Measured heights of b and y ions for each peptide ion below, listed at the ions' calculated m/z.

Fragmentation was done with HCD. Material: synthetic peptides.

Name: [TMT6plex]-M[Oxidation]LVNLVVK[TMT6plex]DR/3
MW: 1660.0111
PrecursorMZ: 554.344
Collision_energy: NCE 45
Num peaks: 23
175.12 100 y1+
290.15 7 y2+
324.21 1 y3++
373.74 6 y4++
377.21 12 b1+
423.27 4 y5++
479.82 3 y6++
490.29 12 b2+
536.84 7 y7++
586.37 13 y8++
589.36 10 b3+
642.91 10 y9++
647.40 8 y3+
686.44 15 b8++
703.40 12 b4+
746.47 22 y4+
816.49 3 b5+
845.54 18 y5+
915.55 5 b6+
958.62 10 y6+
1014.62 4 b7+
1072.67 22 y7+
1171.74 9 y8+

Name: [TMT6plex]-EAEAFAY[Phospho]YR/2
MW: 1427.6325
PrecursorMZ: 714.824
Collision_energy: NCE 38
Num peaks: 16
175.12 100 y1+
338.18 14 y2+
359.21 61 b1+
430.25 23 b2+
559.29 53 b3+
581.21 12 y3+
630.33 68 b4+
652.25 12 y4+
777.40 63 b5+
799.32 26 y5+
848.44 58 b6+
870.35 41 y6+
999.40 9 y7+
1070.43 44 y8+
1091.46 19 b7+
1254.53 24 b8+

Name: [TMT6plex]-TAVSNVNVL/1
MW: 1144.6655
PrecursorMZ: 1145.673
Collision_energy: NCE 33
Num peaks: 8
331.22 22 b1+
402.26 63 b2+
501.32 68 b3+
588.36 38 b4+
702.40 100 b5+
801.47 60 b6+
915.51 83 b7+
1014.58 34 b8+

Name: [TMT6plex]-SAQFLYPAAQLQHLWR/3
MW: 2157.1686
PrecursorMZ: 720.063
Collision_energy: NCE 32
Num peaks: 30
175.12 11 y1+
306.17 3 y4++
317.20 2 b1+
361.20 12 y2+
388.24 4 b2+
426.75 2 y6++
474.28 8 y3+
490.77 2 y7++
516.30 37 b3+
526.29 10 y8++
561.81 5 y9++
610.34 53 y10++
611.34 27 y4+
663.37 91 b4+
691.87 11 y11++
739.40 21 y5+
776.45 100 b5+
842.95 3 b13++
852.48 20 y6+
899.50 4 b14++
939.51 62 b6+
980.54 18 y7+
1051.58 21 y8+
1107.60 3 b8+
1122.62 15 y9+
1178.64 4 b9+
1219.67 75 y10+
1306.70 1 b10+
1382.73 9 y11+
1547.84 1 b12+

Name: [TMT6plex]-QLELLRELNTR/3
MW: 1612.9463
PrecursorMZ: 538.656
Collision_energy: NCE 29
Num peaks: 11
175.12 22 y1+
471.31 11 b2+
491.82 11 b6++
503.29 22 y4+
507.81 100 y8++
556.34 22 b7++
600.36 56 b3+
632.34 22 y5+
669.90 22 b9++
713.44 22 b4+
720.42 22 b10++

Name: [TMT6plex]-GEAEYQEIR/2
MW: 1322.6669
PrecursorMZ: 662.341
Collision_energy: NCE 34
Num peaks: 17
175.12 45 y1+
287.19 6 b1+
288.20 100 y2+
416.23 17 b2+
417.25 4 y3+
487.27 9 b3+
519.25 2 y8++
545.30 3 y4+
616.31 58 b4+
708.37 24 y5+
779.38 25 b5+
837.41 4 y6+
907.44 27 b6+
908.45 22 y7+
1036.48 59 b7+
1037.49 33 y8+
1149.56 15 b8+

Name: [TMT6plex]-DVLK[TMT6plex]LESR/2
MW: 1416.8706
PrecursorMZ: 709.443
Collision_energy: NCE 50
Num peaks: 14
175.12 37 y1+
262.15 54 y2+
345.20 100 b1+
391.19 5 y3+
444.27 50 b2+
457.81 3 b4++
504.28 7 y4+
557.35 31 b3+
578.87 2 b6++
861.54 3 y5+
914.61 5 b4+
974.62 3 y6+
1073.69 5 y7+
1243.77 2 b7+

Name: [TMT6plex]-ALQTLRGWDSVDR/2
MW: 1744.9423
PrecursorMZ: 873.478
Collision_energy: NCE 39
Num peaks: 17
175.12 85 y1+
290.15 7 y2+
301.21 100 b1+
389.21 3 y3+
414.29 31 b2+
476.25 45 y4+
542.35 29 b3+
591.27 2 y5+
635.86 9 b9++
643.40 24 b4+
679.37 3 b10++
756.48 12 b5+
786.42 9 b12++
834.37 10 y7+
912.58 3 b6+
1270.71 17 b9+
1571.84 8 b12+

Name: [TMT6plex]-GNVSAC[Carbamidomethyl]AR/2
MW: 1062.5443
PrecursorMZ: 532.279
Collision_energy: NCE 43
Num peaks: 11
175.12 100 y1+
246.16 14 y2+
287.19 14 b1+
401.23 32 b2+
477.22 11 y4+
500.30 57 b3+
564.26 24 y5+
587.34 65 b4+
658.37 57 b5+
777.37 10 y7+
818.40 29 b6+

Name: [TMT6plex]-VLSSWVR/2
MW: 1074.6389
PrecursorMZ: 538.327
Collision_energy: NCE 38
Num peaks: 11
175.12 100 y1+
274.19 6 y2+
329.24 33 b1+
442.32 14 b2+
460.27 4 y3+
529.35 21 b3+
616.39 61 b4+
634.33 10 y5+
747.41 34 y6+
802.47 37 b5+
901.53 17 b6+

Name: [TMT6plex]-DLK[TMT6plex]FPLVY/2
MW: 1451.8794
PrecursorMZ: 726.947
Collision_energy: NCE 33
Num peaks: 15
182.08 1 y1+
281.15 3 y2+
345.20 12 b1+
458.28 4 b2+
481.81 33 b4++
491.29 5 y4+
530.33 13 b5++
586.88 100 b6++
636.41 97 b7++
638.35 2 y5+
815.54 6 b3+
962.61 6 b4+
995.61 3 y6+
1108.70 4 y7+
1172.74 2 b6+